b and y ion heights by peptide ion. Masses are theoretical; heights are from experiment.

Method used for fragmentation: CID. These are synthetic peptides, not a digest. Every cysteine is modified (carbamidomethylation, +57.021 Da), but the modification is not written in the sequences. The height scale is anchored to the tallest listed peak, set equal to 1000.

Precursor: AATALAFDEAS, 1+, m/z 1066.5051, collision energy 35
428.250: 30 b5
499.287: 80 b6
568.225: 30 y5
639.262: 50 y6
646.356: 130 b7
752.346: 40 y7
761.383: 130 b8
823.383: 40 y8
890.425: 420 b9
924.431: 40 y9
961.463: 1000 b10

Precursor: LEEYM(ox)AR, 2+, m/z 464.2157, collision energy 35
175.119: 30 y1
243.134: 430 b2
246.156: 40 y2
372.177: 100 b3
393.191: 50 y3
407.674: 30 y6^2+
535.240: 10 b4
556.255: 210 y4
682.275: 20 b5
685.297: 1000 y5
753.312: 10 b6
814.340: 70 y6

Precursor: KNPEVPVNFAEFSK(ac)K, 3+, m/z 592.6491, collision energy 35
202.629: 10 y3^2+
235.124: 20 b4^2+
243.145: 90 b2
276.163: 30 y4^2+
284.658: 30 b5^2+
317.218: 160 y2
333.184: 210 b6^2+
340.198: 40 b3
376.203: 110 y6^2+
382.719: 40 b7^2+
404.250: 290 y3
439.740: 190 b8^2+
449.737: 210 y7^2+
469.241: 50 b4
506.759: 470 y8^2+
513.274: 1000 b9^2+
548.793: 850 b10^2+
551.319: 690 y4
556.293: 70 y9^2+
568.309: 720 b5
604.819: 320 y10^2+
613.314: 560 b11^2+
654.353: 60 y11^2+
665.362: 30 b6
680.361: 770 y5
686.848: 500 b12^2+
718.875: 50 y12^2+
730.364: 350 b13^2+
751.398: 510 y6
764.430: 230 b7
767.401: 200 y13^2+
815.417: 420 b14^2+
824.422: 50 y14^2+
878.473: 160 b8
898.467: 190 y7
1012.510: 130 y8
1025.542: 60 b9
1096.579: 40 b10
1111.578: 20 y9

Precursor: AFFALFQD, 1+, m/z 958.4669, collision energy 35
366.181: 40 b3
409.172: 40 y3
437.218: 110 b4
522.256: 190 y4
550.302: 410 b5
593.293: 60 y5
697.371: 1000 b6
740.361: 180 y6
825.429: 640 b7

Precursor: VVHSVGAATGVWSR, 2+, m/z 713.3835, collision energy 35
262.151: 20 y2
336.203: 160 b3
423.235: 100 b4
424.225: 20 y8^2+
448.230: 100 y3
452.735: 20 y9^2+
522.303: 160 b5
547.299: 40 y4
579.325: 90 b6
582.812: 10 b12^2+
604.320: 160 y5
614.315: 820 y12^2+
650.362: 150 b7
663.849: 50 y13^2+
705.368: 180 y6
721.399: 50 b8
776.405: 210 y7
822.447: 100 b9
847.442: 160 y8
879.468: 30 b10
904.464: 1000 y9
978.537: 90 b11
1003.532: 250 y10
1090.564: 360 y11
1164.616: 30 b12
1227.623: 30 y12
1251.648: 40 b13

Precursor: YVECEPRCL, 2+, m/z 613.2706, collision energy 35
263.139: 300 b2
273.147: 20 y4^2+
292.133: 40 y2
392.182: 160 b3
417.683: 20 y6^2+
448.234: 60 y3
482.205: 310 y7^2+
531.739: 30 y8^2+
545.286: 1000 y4
547.723: 190 b8^2+
552.212: 100 b4
674.329: 260 y5
681.255: 240 b5
778.308: 20 b6
834.360: 510 y6
934.409: 60 b7
963.402: 890 y7
1062.471: 20 y8

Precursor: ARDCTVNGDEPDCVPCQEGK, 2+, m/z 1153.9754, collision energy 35
343.172: 30 b3
461.235: 20 y4
604.251: 20 b5
621.266: 30 y5
703.319: 40 b6
718.319: 830 y6
817.362: 160 b7
874.384: 20 b8
977.418: 400 y8
982.893: 10 y17^2+
989.411: 1000 b9
1052.412: 70 b18^2+
1080.923: 50 b19^2+
1092.445: 50 y9
1118.453: 540 b10
1189.498: 380 y10
1318.540: 390 y11
1330.533: 510 b12
1490.563: 170 b13
1589.632: 750 b14
1604.632: 70 y14
1686.685: 20 b15
1703.700: 20 y15
1846.715: 30 b16
1964.778: 50 y17
1974.774: 20 b17

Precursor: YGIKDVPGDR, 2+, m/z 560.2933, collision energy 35
175.119: 140 y1
221.092: 60 b2
272.148: 30 y5^2+
289.153: 40 b5^2+
290.146: 20 y2
329.661: 20 y6^2+
334.176: 50 b3
347.167: 30 y3
387.213: 10 b7^2+
393.709: 310 y7^2+
415.724: 20 b8^2+
444.220: 670 y4
450.251: 160 y8^2+
462.271: 70 b4
473.237: 30 b9^2+
478.762: 350 y9^2+
543.289: 830 y5
577.298: 210 b5
658.315: 1000 y6
676.366: 320 b6
773.419: 20 b7
786.410: 420 y7
830.441: 10 b8
899.495: 20 y8
945.468: 210 b9
956.516: 20 y9

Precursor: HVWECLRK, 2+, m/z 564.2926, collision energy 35
237.135: 330 b2
276.632: 20 b4^2+
288.668: 20 y4^2+
303.214: 30 y2
413.189: 10 b6^2+
416.298: 30 y3
423.214: 60 b3
446.229: 40 y6^2+
491.240: 200 b7^2+
495.763: 190 y7^2+
552.257: 280 b4
576.329: 100 y4
705.371: 120 y5
825.371: 30 b6
891.451: 1000 y6
981.472: 60 b7
990.519: 100 y7

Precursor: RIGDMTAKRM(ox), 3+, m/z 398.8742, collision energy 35
261.147: 20 y4^2+
311.671: 30 y5^2+
322.154: 10 y2
337.668: 10 b6^2+
377.191: 1000 y6^2+
442.241: 310 b4
450.249: 30 y3
515.285: 30 b9^2+
521.286: 50 y4
573.281: 40 b5
622.334: 20 y5
674.329: 10 b6